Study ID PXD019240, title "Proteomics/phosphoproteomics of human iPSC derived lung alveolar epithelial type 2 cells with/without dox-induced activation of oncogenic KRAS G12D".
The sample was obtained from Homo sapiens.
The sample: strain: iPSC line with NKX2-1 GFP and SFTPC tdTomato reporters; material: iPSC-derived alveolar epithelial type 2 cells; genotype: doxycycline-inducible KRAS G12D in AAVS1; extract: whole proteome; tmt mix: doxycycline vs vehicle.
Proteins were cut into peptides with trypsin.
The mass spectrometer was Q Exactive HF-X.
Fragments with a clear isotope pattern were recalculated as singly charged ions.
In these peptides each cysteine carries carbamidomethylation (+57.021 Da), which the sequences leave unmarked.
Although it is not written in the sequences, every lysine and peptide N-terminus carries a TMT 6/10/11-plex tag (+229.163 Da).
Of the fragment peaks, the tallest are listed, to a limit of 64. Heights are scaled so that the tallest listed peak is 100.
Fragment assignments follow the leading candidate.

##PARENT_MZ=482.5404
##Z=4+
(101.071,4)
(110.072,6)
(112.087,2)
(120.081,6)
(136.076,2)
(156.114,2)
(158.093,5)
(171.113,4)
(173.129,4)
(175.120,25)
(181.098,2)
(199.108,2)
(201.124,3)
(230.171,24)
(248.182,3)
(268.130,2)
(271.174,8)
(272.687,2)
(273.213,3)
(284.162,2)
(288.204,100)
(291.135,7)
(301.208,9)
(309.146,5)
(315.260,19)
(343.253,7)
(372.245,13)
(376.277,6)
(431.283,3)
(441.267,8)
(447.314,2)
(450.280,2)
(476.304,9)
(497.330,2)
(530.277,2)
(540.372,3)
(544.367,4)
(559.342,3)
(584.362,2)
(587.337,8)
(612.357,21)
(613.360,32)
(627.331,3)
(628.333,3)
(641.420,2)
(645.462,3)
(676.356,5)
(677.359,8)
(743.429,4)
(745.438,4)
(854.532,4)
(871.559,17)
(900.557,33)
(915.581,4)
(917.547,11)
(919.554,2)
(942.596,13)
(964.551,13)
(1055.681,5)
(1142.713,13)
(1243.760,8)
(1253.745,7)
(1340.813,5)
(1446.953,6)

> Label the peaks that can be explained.
y1: 175.120
y2: 288.204
y3: 645.462
y5: 871.559
y6: 942.596
y7: 1055.681
y8: 1142.713
y9: 1243.760
y10: 1340.813
b1: 301.208
b2: 372.245
b4: 587.337
y1-NH3: 158.093
y2-NH3: 271.174
y5-NH3: 854.532
b3-H2O: 441.267
a1: 273.213
a3: 431.283
a4: 559.342
int PT-CO: 171.113
int SL-CO: 173.129
int PT-H2O: 181.098
int PT: 199.108
int SL: 201.124
int PEK: 584.362
imm(Q): 101.071
imm(R-NH3): 112.087
intact tag: 230.171

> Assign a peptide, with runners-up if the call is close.
#1 AASQPTSLAPEKLR | 0.99

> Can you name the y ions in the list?
y1, y2, y3, y5, y6, y7, y8, y9 and y10.

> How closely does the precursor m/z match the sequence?
Since the calculated m/z is 482.5399, the error works out to +1.1 ppm.